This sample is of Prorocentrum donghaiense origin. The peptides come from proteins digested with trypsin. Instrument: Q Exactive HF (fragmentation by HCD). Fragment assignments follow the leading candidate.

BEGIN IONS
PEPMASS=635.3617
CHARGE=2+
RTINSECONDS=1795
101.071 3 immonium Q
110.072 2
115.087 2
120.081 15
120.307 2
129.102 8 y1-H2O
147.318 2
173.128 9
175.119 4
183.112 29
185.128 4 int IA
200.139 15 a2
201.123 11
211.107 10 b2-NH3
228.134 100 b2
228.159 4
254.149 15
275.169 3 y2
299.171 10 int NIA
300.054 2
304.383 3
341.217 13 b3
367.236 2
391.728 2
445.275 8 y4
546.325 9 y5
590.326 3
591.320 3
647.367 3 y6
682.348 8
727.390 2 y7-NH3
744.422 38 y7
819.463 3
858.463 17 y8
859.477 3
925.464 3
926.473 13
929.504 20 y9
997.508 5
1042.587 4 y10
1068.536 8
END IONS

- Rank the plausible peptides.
  1. LNIANPTTGLQK: very strong

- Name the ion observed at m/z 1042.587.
  The peak at m/z 1042.587 is the ion y10, which here means the last 10 residues (IANPTTGLQK), charge 1+.